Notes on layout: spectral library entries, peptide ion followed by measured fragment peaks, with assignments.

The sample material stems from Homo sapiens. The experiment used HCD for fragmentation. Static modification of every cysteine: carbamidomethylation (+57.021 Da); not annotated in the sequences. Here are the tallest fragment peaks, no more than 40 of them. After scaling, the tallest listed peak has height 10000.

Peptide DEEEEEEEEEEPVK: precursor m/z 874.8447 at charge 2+
102.0550 (rel. int. 1382) = E immonium
130.0863 (rel. int. 1110) = y1-NH3
147.1121 (rel. int. 1646) = y1
157.8977 (rel. int. 797)
181.0612 (rel. int. 1030)
199.0711 (rel. int. 930)
217.0806 (rel. int. 5625) = a2
218.3659 (rel. int. 742)
241.0810 (rel. int. 4070) = internal-EE-H2O
245.0762 (rel. int. 10000) = b2
259.0917 (rel. int. 6553) = internal-EE
343.2318 (rel. int. 8818) = y3
356.1090 (rel. int. 1085) = b3-H2O
370.1206 (rel. int. 1360) = internal-EEE-H2O
374.1184 (rel. int. 4202) = b3
375.1278 (rel. int. 1025)
380.1100 (rel. int. 811)
388.1347 (rel. int. 3320) = internal-EEE
468.7096 (rel. int. 819)
472.2755 (rel. int. 1681) = y4
499.1618 (rel. int. 1018)
503.1631 (rel. int. 1310) = b4
504.1562 (rel. int. 974)
601.3131 (rel. int. 1305) = y5
632.2025 (rel. int. 2747) = b5
730.3547 (rel. int. 4026) = y6
743.2296 (rel. int. 1114) = b6-H2O
803.6824 (rel. int. 974)
859.3976 (rel. int. 4302) = y7
988.4434 (rel. int. 5073) = y8
1013.7808 (rel. int. 1067)
1117.4843 (rel. int. 6128) = y9
1118.4738 (rel. int. 1582)
1246.5061 (rel. int. 3247)
1375.5500 (rel. int. 1743) = y11
Assignment confidence: confident

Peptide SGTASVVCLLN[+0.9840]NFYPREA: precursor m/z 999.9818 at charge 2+
136.0752 (rel. int. 1194) = Y immonium
228.0966 (rel. int. 1129) = b3-H2O
246.1071 (rel. int. 1238) = b3
299.1328 (rel. int. 1653) = b4-H2O
317.1437 (rel. int. 371) = b4
368.1544 (rel. int. 461)
380.1425 (rel. int. 399)
386.1664 (rel. int. 894) = b5-H2O
396.1856 (rel. int. 1345)
440.2206 (rel. int. 376)
467.2242 (rel. int. 3188)
472.2503 (rel. int. 10000) = y4
485.2350 (rel. int. 2036) = b6-H2O
503.2407 (rel. int. 540) = b6
566.2873 (rel. int. 517)
584.3014 (rel. int. 1691) = b7-H2O
635.3103 (rel. int. 2083) = y5
649.2911 (rel. int. 361)
744.3426 (rel. int. 360) = b8-H2O
769.3973 (rel. int. 371)
782.3768 (rel. int. 932) = y6
876.4265 (rel. int. 367)
896.4244 (rel. int. 3335) = y7
985.5026 (rel. int. 437)
986.5247 (rel. int. 381)
1011.4514 (rel. int. 5112) = y8
1124.5352 (rel. int. 3008) = y9
1185.5658 (rel. int. 389)
1186.5494 (rel. int. 570)
1235.5824 (rel. int. 505)
1237.6094 (rel. int. 1183) = y10
1307.7838 (rel. int. 343)
1397.6438 (rel. int. 2417) = y11
1398.6459 (rel. int. 2444) = y11 isotope
1496.7231 (rel. int. 2957) = y12
1547.5443 (rel. int. 341)
1595.7603 (rel. int. 492) = y13
1683.7629 (rel. int. 360)
1811.2152 (rel. int. 378)
1893.4275 (rel. int. 396)
Assignment confidence: probable